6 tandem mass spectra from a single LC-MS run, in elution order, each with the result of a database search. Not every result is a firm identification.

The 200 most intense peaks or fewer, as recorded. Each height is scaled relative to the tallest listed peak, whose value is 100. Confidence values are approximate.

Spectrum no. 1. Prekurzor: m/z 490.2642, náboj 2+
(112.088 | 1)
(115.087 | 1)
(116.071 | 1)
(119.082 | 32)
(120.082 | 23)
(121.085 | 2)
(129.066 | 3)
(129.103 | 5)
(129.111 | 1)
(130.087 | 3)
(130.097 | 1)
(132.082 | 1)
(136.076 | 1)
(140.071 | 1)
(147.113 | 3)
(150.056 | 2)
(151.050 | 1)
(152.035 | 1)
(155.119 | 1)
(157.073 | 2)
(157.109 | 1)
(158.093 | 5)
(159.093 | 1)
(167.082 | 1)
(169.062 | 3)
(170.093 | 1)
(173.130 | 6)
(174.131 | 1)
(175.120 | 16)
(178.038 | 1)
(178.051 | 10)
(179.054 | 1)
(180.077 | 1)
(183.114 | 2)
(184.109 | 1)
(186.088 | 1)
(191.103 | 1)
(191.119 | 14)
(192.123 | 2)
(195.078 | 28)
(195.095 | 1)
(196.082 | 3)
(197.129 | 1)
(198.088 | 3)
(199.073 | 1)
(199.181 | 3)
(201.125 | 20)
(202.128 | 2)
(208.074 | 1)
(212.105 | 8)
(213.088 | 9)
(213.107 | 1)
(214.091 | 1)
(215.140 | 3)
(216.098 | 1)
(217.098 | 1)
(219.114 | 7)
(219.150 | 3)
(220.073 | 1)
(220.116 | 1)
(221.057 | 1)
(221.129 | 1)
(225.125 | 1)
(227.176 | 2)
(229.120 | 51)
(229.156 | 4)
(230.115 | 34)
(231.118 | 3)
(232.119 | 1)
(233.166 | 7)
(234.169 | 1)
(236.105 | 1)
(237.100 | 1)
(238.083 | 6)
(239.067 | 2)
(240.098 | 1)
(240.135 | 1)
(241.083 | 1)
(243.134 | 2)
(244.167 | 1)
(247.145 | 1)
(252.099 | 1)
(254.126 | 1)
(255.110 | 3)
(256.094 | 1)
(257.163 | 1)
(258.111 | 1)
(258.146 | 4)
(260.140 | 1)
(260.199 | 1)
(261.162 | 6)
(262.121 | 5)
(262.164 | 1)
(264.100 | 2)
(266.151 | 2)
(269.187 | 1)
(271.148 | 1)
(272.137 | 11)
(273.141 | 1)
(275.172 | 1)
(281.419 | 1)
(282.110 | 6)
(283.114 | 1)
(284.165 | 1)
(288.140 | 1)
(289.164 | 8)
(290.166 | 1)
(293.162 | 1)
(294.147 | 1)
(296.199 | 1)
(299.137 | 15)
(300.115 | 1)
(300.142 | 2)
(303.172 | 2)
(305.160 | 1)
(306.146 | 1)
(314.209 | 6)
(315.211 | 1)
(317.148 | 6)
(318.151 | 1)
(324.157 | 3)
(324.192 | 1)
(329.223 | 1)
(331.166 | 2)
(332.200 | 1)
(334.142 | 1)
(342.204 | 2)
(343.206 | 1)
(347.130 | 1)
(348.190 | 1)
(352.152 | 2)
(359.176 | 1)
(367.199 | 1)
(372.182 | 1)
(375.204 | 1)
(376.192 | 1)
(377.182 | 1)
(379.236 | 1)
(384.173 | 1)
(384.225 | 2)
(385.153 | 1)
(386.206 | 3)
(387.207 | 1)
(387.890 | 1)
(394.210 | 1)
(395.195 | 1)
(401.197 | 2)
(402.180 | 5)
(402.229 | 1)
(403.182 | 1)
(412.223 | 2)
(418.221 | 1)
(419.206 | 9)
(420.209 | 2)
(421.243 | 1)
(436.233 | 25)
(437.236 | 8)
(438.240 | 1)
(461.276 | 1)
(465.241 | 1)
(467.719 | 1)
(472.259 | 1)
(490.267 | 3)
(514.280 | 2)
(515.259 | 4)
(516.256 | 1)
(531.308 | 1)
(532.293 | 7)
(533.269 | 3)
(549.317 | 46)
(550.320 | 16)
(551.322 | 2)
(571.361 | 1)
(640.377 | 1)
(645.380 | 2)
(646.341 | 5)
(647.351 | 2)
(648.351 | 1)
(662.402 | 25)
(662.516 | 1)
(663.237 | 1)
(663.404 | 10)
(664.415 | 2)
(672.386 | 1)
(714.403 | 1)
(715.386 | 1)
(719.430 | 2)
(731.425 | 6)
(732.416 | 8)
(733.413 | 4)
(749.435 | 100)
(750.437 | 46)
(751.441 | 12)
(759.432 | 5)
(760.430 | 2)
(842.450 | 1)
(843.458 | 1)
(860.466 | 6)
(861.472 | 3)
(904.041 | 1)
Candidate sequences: {"TQSILFNR via the M+1 peak": "90%"}
Matched intensity: 62%
Protein match: DnaJ homolog subfamily C member 13 (DNAJC13, O75165)
Protein positions: 1375-1382
Explained peaks: [(175.120, "y1"), (289.164, "y2"), (436.233, "y3"), (549.317, "y4"), (662.402, "y5"), (749.435, "y6"), (230.115, "b2"), (317.148, "b3"), (157.109, "y1-H2O"), (158.093, "y1-NH3"), (272.137, "y2-NH3"), (418.221, "y3-H2O"), (419.206, "y3-NH3"), (531.308, "y4-H2O"), (532.293, "y4-NH3"), (645.380, "y5-NH3"), (731.425, "y6-H2O"), (860.466, "y7-NH3"), (212.105, "b2-H2O"), (213.088, "b2-NH3"), (299.137, "b3-H2O"), (412.223, "b4-H2O"), (173.130, "internal SI-CO"), (183.114, "internal SI-H2O"), (198.088, "internal QS-H2O"), (199.181, "internal IL-CO"), (201.125, "internal SI"), (216.098, "internal QS"), (227.176, "internal IL"), (233.166, "internal LF-CO"), (261.162, "internal LF"), (262.121, "internal FN"), (296.199, "internal SIL-H2O"), (314.209, "internal SIL"), (375.204, "internal LFN"), (461.276, "internal SILF"), (112.088, "immonium R-NH3"), (120.082, "immonium F"), (121.085, "immonium F+i"), (174.131, "internal SI-CO+i"), (202.128, "internal SI+i"), (213.107, "b2-H2O+i"), (214.091, "b2-NH3+i"), (231.118, "b2+i"), (232.119, "b2+2i"), (234.169, "internal LF-CO+i"), (262.164, "internal LF+i"), (273.141, "y2-NH3+i"), (290.166, "y2+i"), (300.142, "b3-H2O+i"), (315.211, "internal SIL+i"), (318.151, "b3+i"), (420.209, "y3-NH3+i"), (437.236, "y3+i"), (438.240, "y3+2i"), (550.320, "y4+i"), (551.322, "y4+2i"), (663.404, "y5+i"), (750.437, "y6+i"), (751.441, "y6+2i"), (861.472, "y7-NH3+i")]

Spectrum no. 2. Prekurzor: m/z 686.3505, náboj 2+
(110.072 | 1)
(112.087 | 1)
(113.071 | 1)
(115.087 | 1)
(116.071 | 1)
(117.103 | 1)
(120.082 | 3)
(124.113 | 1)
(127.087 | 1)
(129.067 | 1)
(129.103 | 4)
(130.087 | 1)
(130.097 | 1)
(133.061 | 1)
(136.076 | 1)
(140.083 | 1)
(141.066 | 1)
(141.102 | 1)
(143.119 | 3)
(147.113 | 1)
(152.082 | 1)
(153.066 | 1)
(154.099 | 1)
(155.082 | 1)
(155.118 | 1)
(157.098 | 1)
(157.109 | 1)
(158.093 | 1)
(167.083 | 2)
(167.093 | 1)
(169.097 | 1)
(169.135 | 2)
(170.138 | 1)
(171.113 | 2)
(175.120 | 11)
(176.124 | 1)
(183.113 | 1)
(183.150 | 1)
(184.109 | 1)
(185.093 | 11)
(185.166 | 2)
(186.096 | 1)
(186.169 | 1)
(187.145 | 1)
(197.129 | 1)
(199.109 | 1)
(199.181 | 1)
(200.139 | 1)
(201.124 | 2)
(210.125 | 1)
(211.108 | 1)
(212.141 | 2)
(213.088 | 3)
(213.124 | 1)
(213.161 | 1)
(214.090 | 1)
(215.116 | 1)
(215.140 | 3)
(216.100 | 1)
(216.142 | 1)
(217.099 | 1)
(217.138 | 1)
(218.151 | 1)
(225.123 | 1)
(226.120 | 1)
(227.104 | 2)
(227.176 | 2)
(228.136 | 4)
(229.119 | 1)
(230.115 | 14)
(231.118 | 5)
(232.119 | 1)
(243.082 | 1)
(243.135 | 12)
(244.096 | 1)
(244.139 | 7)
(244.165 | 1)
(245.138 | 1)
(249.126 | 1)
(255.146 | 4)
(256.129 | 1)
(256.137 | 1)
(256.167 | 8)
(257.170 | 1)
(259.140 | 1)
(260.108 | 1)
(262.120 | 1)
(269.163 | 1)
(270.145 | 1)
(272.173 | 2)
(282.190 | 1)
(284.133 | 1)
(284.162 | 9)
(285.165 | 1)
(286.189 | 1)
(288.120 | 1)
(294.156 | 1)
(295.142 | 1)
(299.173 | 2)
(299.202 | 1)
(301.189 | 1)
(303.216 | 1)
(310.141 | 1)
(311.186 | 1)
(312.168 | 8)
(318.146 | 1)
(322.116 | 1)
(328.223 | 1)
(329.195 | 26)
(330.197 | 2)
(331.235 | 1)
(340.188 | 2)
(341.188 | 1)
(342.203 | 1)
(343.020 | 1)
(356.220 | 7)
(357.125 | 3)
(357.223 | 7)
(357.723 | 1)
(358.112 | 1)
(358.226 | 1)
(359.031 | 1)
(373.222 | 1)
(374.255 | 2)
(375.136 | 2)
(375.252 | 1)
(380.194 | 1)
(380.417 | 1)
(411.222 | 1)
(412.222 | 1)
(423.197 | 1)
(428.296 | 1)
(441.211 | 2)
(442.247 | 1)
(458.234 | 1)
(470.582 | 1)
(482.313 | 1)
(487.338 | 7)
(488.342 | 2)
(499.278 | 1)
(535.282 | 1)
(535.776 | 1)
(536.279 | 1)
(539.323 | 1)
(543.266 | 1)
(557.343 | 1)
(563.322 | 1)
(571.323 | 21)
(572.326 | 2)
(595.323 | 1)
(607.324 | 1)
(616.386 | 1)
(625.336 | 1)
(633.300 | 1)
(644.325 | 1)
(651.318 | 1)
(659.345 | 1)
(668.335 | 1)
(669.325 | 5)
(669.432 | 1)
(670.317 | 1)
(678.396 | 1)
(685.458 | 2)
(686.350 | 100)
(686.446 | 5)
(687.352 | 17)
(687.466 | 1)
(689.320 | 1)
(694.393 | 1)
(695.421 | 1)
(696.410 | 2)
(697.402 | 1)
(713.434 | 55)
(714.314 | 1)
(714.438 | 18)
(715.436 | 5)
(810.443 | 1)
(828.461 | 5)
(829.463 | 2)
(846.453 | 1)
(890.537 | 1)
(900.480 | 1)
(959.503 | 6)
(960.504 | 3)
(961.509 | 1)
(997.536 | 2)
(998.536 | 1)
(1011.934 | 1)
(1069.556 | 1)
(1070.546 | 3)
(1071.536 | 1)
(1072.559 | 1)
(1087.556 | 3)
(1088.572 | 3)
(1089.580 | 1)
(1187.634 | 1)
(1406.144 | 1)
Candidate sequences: {"[+43.0058]-AAVQMDPELAKR": "90%"}
Matched intensity: 28%
Protein match: Protein AAR2 homolog (AAR2, Q9Y312)
Protein positions: 2-13
Explained peaks: [(175.120, "y1"), (303.216, "y2"), (374.255, "y3"), (487.338, "y4"), (616.386, "y5"), (713.434, "y6"), (357.223, "y6^2"), (828.461, "y7"), (959.503, "y8"), (1087.556, "y9"), (157.109, "y1-H2O"), (286.189, "y2-NH3"), (695.421, "y6-H2O"), (696.410, "y6-NH3"), (810.443, "y7-H2O"), (1069.556, "y9-H2O"), (1070.546, "y9-NH3"), (535.282, "y9-H2O^2"), (535.776, "y9-NH3^2"), (158.093, "a2"), (299.173, "internal AVQ"), (340.188, "internal PEL"), (375.136, "internal QMD"), (539.323, "internal PELAK"), (112.087, "immonium R-NH3"), (176.124, "y1+i"), (357.723, "y6^2+i"), (488.342, "y4+i"), (714.438, "y6+i"), (715.436, "y6+2i"), (829.463, "y7+i"), (960.504, "y8+i"), (961.509, "y8+2i")]

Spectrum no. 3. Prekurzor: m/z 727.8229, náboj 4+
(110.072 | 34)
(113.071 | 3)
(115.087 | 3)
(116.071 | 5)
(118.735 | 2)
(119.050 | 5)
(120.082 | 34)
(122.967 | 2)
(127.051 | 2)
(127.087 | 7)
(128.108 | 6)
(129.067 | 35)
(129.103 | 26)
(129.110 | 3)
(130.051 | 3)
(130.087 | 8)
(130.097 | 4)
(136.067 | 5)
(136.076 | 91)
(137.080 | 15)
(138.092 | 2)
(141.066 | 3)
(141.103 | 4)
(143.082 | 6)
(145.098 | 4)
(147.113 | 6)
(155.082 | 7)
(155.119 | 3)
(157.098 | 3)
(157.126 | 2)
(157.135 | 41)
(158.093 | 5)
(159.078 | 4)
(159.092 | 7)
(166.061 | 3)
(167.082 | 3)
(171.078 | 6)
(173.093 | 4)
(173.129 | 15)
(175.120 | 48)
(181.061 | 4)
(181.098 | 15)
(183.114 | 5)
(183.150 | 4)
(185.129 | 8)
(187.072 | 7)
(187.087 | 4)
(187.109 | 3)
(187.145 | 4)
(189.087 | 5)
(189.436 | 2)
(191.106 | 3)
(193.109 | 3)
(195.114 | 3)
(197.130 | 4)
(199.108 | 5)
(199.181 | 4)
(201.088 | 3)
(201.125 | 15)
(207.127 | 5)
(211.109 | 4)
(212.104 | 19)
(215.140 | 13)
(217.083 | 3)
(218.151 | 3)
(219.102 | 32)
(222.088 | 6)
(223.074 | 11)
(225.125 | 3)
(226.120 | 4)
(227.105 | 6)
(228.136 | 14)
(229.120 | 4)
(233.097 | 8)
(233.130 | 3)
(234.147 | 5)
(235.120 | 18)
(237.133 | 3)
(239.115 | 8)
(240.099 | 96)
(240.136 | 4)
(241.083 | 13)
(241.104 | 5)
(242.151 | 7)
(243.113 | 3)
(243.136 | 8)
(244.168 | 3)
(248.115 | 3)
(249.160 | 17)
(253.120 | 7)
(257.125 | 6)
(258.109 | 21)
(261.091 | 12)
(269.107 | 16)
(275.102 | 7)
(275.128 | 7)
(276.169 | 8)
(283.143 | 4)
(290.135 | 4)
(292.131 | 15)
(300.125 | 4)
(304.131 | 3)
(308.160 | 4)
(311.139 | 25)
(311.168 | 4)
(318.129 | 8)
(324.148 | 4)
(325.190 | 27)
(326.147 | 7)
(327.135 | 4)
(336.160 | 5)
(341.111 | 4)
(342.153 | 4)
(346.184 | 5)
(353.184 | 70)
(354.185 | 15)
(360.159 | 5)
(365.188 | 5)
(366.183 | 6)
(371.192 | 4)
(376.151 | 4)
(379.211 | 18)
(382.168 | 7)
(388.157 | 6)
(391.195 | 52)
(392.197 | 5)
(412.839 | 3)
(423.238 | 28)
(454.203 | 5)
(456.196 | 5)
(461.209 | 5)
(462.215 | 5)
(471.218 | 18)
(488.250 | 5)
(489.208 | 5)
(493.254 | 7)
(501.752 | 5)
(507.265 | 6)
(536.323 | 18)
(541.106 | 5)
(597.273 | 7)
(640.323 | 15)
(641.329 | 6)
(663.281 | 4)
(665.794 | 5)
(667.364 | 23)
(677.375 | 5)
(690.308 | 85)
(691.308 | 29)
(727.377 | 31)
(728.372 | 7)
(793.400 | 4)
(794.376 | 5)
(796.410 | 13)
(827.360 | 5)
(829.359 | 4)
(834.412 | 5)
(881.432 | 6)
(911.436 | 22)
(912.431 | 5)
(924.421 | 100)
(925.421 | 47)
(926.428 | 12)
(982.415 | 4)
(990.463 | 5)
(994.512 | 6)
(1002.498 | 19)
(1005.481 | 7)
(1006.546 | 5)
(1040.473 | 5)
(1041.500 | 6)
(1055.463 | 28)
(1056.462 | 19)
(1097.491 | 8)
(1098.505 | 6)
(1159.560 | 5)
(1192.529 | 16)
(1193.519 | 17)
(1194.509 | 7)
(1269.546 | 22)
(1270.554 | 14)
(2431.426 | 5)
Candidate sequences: {"EQLYQQAMEEAAWHHMPHPSDSER via the M+1 peak": "85%"}
Matched intensity: 46%
Protein match: CCR4-NOT transcription complex subunit 3 (CNOT3, O75175)
Protein positions: 610-633
Explained peaks: [(175.120, "y1"), (391.195, "y3"), (690.308, "y6"), (827.360, "y7"), (924.421, "y8"), (1055.463, "y9"), (1192.529, "y10"), (258.109, "b2"), (371.192, "b3"), (158.093, "y1-NH3"), (454.203, "y8-NH3^2"), (240.099, "b2-H2O"), (241.083, "b2-NH3"), (353.184, "b3-H2O"), (115.087, "internal AA-CO"), (143.082, "internal AA"), (173.093, "internal EA-CO"), (189.087, "internal SE-CO"), (201.088, "internal EA"), (207.127, "internal PH-CO"), (217.083, "internal SE"), (233.097, "internal ME-CO"), (235.120, "internal PH"), (242.151, "internal QL"), (257.125, "internal QQ"), (261.091, "internal ME"), (269.107, "internal HM"), (275.128, "internal HH"), (292.131, "internal YQ"), (324.148, "internal WH"), (461.209, "internal WHH"), (110.072, "immonium H"), (136.076, "immonium Y"), (159.092, "immonium W"), (137.080, "immonium Y+i"), (241.104, "b2-H2O+i"), (354.185, "b3-H2O+i"), (392.197, "y3+i"), (691.308, "y6+i"), (925.421, "y8+i"), (926.428, "y8+2i"), (1056.462, "y9+i")]

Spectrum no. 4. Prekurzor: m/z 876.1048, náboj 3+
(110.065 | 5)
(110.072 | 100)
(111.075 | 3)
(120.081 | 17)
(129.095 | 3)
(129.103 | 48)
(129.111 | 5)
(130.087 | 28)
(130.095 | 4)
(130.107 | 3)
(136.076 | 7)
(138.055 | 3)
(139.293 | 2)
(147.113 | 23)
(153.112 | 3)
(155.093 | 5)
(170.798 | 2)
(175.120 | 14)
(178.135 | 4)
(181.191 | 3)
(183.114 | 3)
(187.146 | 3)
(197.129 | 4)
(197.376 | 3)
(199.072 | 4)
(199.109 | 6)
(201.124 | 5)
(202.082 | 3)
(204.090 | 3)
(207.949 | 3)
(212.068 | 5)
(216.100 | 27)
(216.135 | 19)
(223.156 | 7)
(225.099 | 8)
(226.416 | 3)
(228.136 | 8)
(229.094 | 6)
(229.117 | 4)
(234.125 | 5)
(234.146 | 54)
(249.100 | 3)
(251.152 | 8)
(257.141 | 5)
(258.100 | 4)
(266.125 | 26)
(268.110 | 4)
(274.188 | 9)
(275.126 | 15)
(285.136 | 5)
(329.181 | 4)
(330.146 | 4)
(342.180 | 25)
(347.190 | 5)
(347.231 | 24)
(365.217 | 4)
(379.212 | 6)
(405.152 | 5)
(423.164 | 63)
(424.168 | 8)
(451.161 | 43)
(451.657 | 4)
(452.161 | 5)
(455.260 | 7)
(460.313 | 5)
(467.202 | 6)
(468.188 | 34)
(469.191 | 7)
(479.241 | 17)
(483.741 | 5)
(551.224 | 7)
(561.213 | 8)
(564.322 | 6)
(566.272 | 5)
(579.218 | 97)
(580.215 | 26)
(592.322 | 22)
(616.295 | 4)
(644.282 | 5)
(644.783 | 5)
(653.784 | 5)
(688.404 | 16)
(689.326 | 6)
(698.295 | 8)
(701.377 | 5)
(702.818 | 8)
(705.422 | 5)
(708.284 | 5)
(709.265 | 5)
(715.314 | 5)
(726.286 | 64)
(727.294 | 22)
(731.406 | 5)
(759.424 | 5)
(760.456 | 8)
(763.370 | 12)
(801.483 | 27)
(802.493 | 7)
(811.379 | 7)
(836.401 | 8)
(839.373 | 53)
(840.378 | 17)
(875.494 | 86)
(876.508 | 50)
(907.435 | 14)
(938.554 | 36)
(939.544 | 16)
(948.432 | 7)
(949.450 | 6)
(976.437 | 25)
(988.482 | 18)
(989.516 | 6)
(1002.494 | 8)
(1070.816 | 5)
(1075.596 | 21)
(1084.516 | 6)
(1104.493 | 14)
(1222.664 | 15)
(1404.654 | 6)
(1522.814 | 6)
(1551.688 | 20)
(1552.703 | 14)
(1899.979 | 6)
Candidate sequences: {"[-17.0265]-QSDHQFLHQSNVFHHINNILSK": "99%"}
Matched intensity: 70%
Protein match: E3 ubiquitin-protein ligase MYCBP2 (MYCBP2, O75592)
Protein positions: 3687-3708
Explained peaks: [(147.113, "y1"), (234.146, "y2"), (347.231, "y3"), (460.313, "y4"), (688.404, "y6"), (801.483, "y7"), (938.554, "y8"), (1075.596, "y9"), (1222.664, "y10"), (1522.814, "y13"), (199.072, "b2"), (451.161, "b4"), (579.218, "b5"), (726.286, "b6"), (839.373, "b7"), (976.437, "b8"), (1104.493, "b9"), (1404.654, "b12"), (702.818, "b12^2"), (1551.688, "b13"), (129.103, "y1-H2O"), (130.087, "y1-NH3"), (216.135, "y2-H2O"), (561.213, "b5-H2O"), (708.284, "b6-H2O"), (709.265, "b6-NH3"), (644.282, "b11-H2O^2"), (423.164, "a4"), (551.224, "a5"), (698.295, "a6"), (811.379, "a7"), (948.432, "a8"), (183.114, "internal LS-H2O"), (201.124, "internal LS"), (202.082, "internal SN"), (216.100, "internal QS"), (223.156, "internal LH-CO"), (228.136, "internal IN"), (229.094, "internal NN"), (251.152, "internal LH"), (257.141, "internal FH-CO"), (266.125, "internal HQ"), (275.126, "internal HH"), (285.136, "internal FH"), (342.180, "internal INN"), (379.212, "internal LHQ"), (455.260, "internal INNI"), (467.202, "internal HQSN"), (468.188, "internal SDHQ"), (479.241, "internal HINN"), (110.072, "immonium H"), (120.081, "immonium F"), (111.075, "immonium H+i"), (424.168, "a4+i"), (452.161, "b4+i"), (469.191, "internal SDHQ+i"), (644.783, "b11-H2O^2+i"), (727.294, "b6+i"), (802.493, "y7+i"), (840.378, "b7+i"), (1552.703, "b13+i")]

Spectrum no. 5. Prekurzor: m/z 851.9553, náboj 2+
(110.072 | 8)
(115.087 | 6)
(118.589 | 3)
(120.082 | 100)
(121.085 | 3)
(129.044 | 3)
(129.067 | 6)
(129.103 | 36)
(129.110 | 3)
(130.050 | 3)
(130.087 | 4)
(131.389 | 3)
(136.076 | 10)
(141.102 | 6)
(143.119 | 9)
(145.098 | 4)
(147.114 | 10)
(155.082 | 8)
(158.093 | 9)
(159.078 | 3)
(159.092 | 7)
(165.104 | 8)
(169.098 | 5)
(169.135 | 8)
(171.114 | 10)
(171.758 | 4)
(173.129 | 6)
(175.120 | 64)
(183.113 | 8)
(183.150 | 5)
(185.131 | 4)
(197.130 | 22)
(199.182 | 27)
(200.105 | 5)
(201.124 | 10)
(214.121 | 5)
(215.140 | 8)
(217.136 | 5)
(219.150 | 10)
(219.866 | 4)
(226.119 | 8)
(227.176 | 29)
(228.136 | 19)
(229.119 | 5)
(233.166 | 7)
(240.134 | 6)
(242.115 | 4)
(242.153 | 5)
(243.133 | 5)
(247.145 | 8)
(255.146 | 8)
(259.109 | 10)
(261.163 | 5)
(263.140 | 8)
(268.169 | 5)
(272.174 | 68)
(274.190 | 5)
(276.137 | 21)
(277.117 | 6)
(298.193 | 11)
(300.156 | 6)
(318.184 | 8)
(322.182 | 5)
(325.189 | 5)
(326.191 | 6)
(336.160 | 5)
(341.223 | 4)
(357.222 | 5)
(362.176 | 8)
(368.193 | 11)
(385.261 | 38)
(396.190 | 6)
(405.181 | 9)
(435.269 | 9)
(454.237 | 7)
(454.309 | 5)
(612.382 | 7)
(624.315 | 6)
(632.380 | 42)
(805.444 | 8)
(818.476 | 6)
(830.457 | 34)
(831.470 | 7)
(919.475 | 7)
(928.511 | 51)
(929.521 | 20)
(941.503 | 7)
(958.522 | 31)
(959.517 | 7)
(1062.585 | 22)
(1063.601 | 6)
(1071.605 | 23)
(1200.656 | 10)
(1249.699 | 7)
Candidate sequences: {"LLFQ[+0.9840]ELQSMNIIPR": "80%", "LLFQELQSMNIIPR via the M+1 peak": "10%"}
Protein match: DNA-directed RNA polymerase III subunit RPC2 (POLR3B, Q9NW08)
Protein positions: 1112-1125
Explained peaks (first sequence): [(175.120, "y1"), (272.174, "y2"), (385.261, "y3"), (612.382, "y5"), (830.457, "y7"), (958.522, "y8"), (1071.605, "y9"), (1200.656, "y10"), (227.176, "b2"), (158.093, "y1-NH3"), (255.146, "y2-NH3"), (941.503, "y8-NH3"), (199.182, "a2"), (215.140, "internal EL-CO"), (228.136, "internal NI"), (233.166, "internal LF-CO"), (242.153, "internal LQ"), (243.133, "internal EL"), (261.163, "internal LF"), (341.223, "internal NII"), (120.082, "immonium F"), (121.085, "immonium F+i"), (959.517, "y8+i")]

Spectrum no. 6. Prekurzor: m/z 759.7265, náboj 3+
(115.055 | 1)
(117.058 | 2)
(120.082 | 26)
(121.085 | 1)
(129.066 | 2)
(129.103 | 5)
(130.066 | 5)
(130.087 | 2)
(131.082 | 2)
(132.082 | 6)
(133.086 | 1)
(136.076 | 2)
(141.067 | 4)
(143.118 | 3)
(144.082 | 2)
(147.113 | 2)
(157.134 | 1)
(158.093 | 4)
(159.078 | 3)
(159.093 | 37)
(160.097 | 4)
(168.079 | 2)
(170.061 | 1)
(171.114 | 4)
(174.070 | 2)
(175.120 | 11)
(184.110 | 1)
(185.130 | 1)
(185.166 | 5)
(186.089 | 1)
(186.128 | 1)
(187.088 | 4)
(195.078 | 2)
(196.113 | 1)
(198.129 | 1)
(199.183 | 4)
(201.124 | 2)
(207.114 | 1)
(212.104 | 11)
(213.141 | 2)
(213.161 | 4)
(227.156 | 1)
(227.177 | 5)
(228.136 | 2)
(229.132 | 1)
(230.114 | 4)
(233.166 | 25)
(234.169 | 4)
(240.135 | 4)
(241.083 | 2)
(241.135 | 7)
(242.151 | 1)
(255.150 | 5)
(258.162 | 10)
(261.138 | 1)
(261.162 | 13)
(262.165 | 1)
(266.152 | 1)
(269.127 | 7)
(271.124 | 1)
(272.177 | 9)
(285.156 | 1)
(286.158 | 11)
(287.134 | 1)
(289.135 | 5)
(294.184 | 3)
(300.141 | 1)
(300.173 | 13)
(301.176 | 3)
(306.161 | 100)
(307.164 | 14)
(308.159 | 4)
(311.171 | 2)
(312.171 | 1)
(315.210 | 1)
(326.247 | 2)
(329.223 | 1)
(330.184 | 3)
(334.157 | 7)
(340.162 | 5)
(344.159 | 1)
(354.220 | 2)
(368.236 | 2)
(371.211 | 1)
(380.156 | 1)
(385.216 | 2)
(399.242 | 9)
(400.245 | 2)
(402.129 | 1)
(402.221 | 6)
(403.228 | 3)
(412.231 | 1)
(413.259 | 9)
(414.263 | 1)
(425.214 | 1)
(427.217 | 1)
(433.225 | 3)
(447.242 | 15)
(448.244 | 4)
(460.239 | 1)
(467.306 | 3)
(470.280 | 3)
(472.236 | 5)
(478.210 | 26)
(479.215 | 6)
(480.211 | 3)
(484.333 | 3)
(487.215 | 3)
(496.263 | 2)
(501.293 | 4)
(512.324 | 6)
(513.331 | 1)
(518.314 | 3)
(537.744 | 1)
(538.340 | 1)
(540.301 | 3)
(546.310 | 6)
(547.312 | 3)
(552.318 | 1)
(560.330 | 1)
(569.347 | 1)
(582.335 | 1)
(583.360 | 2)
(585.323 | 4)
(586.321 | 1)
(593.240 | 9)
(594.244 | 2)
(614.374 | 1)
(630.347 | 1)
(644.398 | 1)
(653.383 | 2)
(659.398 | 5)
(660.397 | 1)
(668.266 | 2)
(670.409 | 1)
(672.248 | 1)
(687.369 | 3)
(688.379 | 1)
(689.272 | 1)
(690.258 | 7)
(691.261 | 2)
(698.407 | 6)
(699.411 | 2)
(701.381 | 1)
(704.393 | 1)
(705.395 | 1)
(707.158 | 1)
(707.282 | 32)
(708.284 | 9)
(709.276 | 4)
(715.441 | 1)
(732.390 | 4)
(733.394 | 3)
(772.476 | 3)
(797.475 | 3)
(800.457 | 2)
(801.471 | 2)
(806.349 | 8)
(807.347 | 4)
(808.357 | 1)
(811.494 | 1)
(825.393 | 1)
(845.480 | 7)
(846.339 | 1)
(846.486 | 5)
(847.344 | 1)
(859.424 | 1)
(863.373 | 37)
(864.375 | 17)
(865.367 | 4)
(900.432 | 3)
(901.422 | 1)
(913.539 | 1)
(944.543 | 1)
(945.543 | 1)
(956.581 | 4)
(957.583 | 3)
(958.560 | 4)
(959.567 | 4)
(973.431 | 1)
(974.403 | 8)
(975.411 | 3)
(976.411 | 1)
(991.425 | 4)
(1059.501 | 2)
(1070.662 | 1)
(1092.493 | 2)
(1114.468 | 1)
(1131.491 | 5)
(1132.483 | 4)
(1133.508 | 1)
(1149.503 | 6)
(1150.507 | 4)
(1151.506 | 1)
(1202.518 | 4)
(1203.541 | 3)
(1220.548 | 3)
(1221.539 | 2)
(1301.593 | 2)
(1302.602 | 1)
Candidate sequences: {"LFWVWLLVAGTQGVNDGDMR": "99%"}
Matched intensity: 74%
Protein match: Galectin-3-binding protein (LGALS3BP, Q08380)
Protein positions: 6-25
Explained peaks: [(175.120, "y1"), (306.161, "y2"), (478.210, "y4"), (593.240, "y5"), (707.282, "y6"), (806.349, "y7"), (863.373, "y8"), (991.425, "y9"), (1149.503, "y11"), (1220.548, "y12"), (261.162, "b2"), (447.242, "b3"), (546.310, "b4"), (732.390, "b5"), (845.480, "b6"), (958.560, "b7"), (158.093, "y1-NH3"), (289.135, "y2-NH3"), (689.272, "y6-H2O"), (690.258, "y6-NH3"), (846.339, "y8-NH3"), (973.431, "y9-H2O"), (974.403, "y9-NH3"), (487.215, "y9-H2O^2"), (1131.491, "y11-H2O"), (1301.593, "y13-H2O"), (233.166, "a2"), (518.314, "a4"), (704.393, "a5"), (129.066, "internal AG"), (131.082, "internal GT-CO"), (141.067, "internal GT-H2O"), (143.118, "internal VA-CO"), (159.078, "internal GT"), (171.114, "internal VA"), (185.166, "internal LV-CO"), (186.089, "internal QG"), (199.183, "internal LL-CO"), (212.104, "internal TQ-H2O"), (213.161, "internal LV"), (227.177, "internal LL"), (228.136, "internal VAG"), (230.114, "internal TQ"), (258.162, "internal WV-CO"), (269.127, "internal GTQ-H2O"), (272.177, "internal WL-CO"), (285.156, "internal QGV"), (286.158, "internal WV"), (287.134, "internal GTQ"), (300.173, "internal WL"), (326.247, "internal LLV"), (334.157, "internal FW"), (344.159, "internal GTQG"), (399.242, "internal VWL"), (402.129, "internal NDGD"), (413.259, "internal WLL"), (433.225, "internal FWV"), (472.236, "internal WVW"), (512.324, "internal VWLL"), (585.323, "internal WVWL"), (120.082, "immonium F"), (159.093, "immonium W"), (121.085, "immonium F+i"), (160.097, "immonium W+i"), (234.169, "a2+i"), (262.165, "b2+i"), (301.176, "internal WL+i"), (307.164, "y2+i"), (400.245, "internal VWL+i"), (414.263, "internal WLL+i"), (448.244, "b3+i"), (479.215, "y4+i"), (513.331, "internal VWLL+i"), (547.312, "b4+i"), (594.244, "y5+i"), (691.261, "y6-NH3+i"), (705.395, "a5+i"), (708.284, "y6+i"), (733.394, "b5+i"), (807.347, "y7+i"), (808.357, "y7+2i"), (846.486, "b6+i"), (847.344, "y8-NH3+i"), (864.375, "y8+i"), (959.567, "b7+i"), (975.411, "y9-NH3+i"), (976.411, "y9-NH3+2i"), (1150.507, "y11+i"), (1151.506, "y11+2i"), (1302.602, "y13-H2O+i")]

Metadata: Sample species: Homo sapiens. Digestion enzyme: trypsin. Fragmentation = HCD.